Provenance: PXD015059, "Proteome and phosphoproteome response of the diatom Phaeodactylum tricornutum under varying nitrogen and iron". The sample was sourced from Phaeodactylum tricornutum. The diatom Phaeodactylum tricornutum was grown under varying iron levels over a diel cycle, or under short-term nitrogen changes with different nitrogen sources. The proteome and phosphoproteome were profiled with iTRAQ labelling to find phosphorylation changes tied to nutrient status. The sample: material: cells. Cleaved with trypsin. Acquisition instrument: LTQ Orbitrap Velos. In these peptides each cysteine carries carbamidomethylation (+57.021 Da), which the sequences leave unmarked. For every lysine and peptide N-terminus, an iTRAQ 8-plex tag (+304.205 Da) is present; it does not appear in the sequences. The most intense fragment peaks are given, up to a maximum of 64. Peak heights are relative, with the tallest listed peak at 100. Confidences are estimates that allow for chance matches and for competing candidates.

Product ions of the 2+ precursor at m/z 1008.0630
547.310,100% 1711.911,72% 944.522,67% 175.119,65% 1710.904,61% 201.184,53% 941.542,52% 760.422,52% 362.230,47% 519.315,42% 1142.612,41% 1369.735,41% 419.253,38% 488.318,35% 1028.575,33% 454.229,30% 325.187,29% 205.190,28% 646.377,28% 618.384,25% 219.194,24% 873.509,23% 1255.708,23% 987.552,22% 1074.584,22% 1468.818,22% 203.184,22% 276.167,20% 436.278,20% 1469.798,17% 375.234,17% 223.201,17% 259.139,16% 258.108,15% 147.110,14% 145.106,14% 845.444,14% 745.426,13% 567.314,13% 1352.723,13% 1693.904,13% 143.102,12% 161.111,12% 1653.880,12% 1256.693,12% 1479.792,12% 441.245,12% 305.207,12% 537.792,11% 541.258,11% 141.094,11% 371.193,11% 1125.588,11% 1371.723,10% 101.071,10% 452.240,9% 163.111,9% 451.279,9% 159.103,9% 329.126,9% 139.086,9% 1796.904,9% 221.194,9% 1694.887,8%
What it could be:
#1 GGQVNLNSPVQEIVTR	99%
Modified residues: only the fixed ones
Theoretical neutral mass: 2014.1114 Da
Mass error: +0.0 ppm
Share of listed intensity explained: 60%
Bonds covered: 13 of 15
Source protein: Amine oxidase (PTTT1_LOCUS12272, A0A8J9X259)
Protein's organism: Phaeodactylum tricornutum
Neutral mass: 2014.111 Da
Stretches of unproven order: P9-V10, Q11-E12
Peak labels:
| m/z | ion |
|---|---|
| 101.07 | Imm-Q |
| 175.12 | y1 |
| 258.11 | internal QE |
| 259.14 | y2-NH3 |
| 276.17 | y2 |
| 325.19 | internal PVQ |
| 362.23 | b1 |
| 371.19 | internal QEI |
| 375.23 | y3 |
| 419.25 | b2 |
| 441.25 | internal VNLN |
| 454.23 | internal PVQE |
| 488.32 | y4 |
| 519.32 | a3 |
| 547.31 | b3 |
| 567.31 | internal PVQEI |
| 618.38 | a4 |
| 646.38 | b4 |
| 745.43 | y6 |
| 760.42 | b5 |
| 873.51 | b6 |
| 941.54 | y8 |
| 987.55 | b7 |
| 1028.58 | y9 |
| 1074.58 | b8 |
| 1125.59 | y10-NH3 |
| 1142.61 | y10 |
| 1255.71 | y11 |
| 1352.72 | y12-NH3 |
| 1369.74 | y12 |
| 1468.82 | y13 |
| 1653.88 | y15 |